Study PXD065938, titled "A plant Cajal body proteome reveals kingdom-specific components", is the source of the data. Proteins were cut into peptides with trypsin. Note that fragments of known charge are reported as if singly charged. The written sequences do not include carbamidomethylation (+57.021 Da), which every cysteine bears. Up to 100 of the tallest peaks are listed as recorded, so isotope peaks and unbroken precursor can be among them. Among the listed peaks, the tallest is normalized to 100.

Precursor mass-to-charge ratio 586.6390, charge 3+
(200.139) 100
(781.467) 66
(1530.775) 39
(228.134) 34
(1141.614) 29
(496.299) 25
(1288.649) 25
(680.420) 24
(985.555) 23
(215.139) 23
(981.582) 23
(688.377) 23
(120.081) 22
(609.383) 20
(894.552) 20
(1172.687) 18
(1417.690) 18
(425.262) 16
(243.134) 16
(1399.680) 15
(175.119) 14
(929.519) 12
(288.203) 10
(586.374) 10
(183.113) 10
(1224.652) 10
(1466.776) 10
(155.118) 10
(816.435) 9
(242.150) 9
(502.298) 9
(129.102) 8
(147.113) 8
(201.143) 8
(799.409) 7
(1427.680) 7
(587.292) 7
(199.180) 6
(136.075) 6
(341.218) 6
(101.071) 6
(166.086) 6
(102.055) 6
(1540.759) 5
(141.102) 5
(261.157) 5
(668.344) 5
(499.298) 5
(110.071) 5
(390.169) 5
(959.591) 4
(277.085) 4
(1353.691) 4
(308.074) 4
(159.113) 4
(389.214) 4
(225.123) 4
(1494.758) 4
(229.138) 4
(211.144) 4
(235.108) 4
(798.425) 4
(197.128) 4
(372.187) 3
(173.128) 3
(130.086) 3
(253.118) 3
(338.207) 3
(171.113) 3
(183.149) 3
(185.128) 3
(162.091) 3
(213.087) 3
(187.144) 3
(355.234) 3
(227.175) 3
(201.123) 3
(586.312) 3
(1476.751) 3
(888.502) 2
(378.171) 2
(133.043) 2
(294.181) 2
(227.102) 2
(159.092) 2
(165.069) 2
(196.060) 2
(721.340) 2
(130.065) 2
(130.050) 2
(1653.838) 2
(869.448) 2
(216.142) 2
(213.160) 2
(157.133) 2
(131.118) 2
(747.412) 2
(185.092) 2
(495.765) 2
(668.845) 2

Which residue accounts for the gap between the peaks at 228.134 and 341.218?
Taking the difference yields 113.084, in agreement with leucine or isoleucine (L/I), residue mass 113.084.

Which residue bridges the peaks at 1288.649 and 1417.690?
The match is glutamate (E): gap 129.041, residue mass 129.043.

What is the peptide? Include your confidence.
NIIEM[Oxidation]CSITALAHLR - 0.99

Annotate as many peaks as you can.
a2 at 200.14; y7 at 781.47; y13 at 1530.78; b2 at 228.13; y10 at 1141.61; y4 at 496.30; y11 at 1288.65; y6 at 680.42; internal IT at 215.14; y9 at 981.58; y5 at 609.38; y8 at 894.55; y12 at 1417.69; y3 at 425.26; internal IE at 243.13; y12-H2O at 1399.68; y1 at 175.12; y2 at 288.20; internal SI-H2O at 183.11; y11-CH4SO at 1224.65; y13-CH4SO at 1466.78; a2 isotope at 201.14; internal II-CO at 199.18; b3 at 341.22; imm. E at 102.06; imm. H at 110.07; internal IEM[Oxidation] at 390.17; internal EM[Oxidation] at 277.09; y12-CH4SO at 1353.69; internal M[Oxidation]C at 308.07; internal IE-H2O at 225.12; b2 isotope at 229.14; internal IT-H2O at 197.13; internal SI-CO at 173.13; internal AL at 185.13; internal IT-CO at 187.14; internal II at 227.18; internal SI at 201.12; imm. C(cam) at 133.04; internal IT isotope at 216.14; internal AL-CO at 157.13

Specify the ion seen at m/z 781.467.
At m/z 781.467: y7, corresponding to the last 7 residues (TALAHLR), charge 1+.